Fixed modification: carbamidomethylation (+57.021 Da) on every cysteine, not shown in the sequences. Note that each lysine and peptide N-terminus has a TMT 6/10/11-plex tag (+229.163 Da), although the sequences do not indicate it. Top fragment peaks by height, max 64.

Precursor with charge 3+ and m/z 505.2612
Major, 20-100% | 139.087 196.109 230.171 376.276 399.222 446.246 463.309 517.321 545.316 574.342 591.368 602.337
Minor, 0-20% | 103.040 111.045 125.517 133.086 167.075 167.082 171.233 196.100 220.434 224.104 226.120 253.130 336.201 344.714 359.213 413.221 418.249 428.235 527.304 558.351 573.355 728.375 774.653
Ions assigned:
- 376.28: y1 +K
- 463.31: y2 +S
- 591.37: y3 +Q
- 344.71: y4++ +P
- 359.21: b1 +E
- 446.25: b2 +S
- 545.32: b3 +V
- 602.34: b4 +G
- 573.36: y3-H2O
- 574.34: y3-NH3
- 336.20: y4-NH3++
- 428.24: b2-H2O
- 527.30: b3-H2O
- 728.38: b6-H3PO4
- 418.25: a2
- 517.32: a3
- 226.12: internal PQ
- 230.17: intact tag
Assignment: ESVGGS(ph)PQSK
Confidence: high, 99%
Theoretical neutral mass: 1512.7591 Da; Intensity explained: 60%; Backbone bonds with an ion: 8 of 9; Measured neutral mass: 1512.762 Da

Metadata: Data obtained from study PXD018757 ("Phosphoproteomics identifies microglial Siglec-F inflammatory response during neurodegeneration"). The sample was obtained from Mus musculus. Sample details: method: TMT labelled, phosphopeptide enrichment, LC-MS/MS. Protein cleavage by trypsin. Ions fragmented via HCD.